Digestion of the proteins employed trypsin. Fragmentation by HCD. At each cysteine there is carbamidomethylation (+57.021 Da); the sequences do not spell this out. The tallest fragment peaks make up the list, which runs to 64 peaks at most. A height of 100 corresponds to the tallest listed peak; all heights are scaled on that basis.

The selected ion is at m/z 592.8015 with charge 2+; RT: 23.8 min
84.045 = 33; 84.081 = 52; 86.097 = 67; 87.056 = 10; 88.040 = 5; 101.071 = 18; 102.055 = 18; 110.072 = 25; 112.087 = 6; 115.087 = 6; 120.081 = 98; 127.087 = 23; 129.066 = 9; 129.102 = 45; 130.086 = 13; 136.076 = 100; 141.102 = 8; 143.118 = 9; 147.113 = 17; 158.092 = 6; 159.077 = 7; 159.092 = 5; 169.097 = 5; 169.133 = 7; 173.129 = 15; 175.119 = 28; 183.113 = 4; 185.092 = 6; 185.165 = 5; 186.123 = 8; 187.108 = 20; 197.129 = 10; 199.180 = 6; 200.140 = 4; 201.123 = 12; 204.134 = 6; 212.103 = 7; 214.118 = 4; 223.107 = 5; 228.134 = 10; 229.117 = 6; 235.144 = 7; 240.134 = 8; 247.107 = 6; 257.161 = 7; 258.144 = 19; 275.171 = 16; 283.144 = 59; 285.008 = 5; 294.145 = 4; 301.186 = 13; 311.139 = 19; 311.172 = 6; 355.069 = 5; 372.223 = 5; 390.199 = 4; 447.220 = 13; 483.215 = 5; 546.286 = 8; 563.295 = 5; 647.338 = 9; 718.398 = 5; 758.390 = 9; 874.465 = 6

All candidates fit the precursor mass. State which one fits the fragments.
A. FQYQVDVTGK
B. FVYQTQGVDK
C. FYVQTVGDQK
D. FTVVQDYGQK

The answer is FYVQTVGDQK, option C.

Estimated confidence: 0.99
Matched peaks: y1 = 147.11; y2 = 275.17; y3 = 390.20; y4 = 447.22; y5 = 546.29; y6 = 647.34; y8 = 874.47; b2 = 311.14; y1-18 = 129.10; y1-17 = 130.09; y2-18 = 257.16; y2-17 = 258.14; a2 = 283.14; Q-17 immonium = 84.05; K-17 immonium = 84.08; D immonium = 88.04; Q immonium = 101.07; F immonium = 120.08; Y immonium = 136.08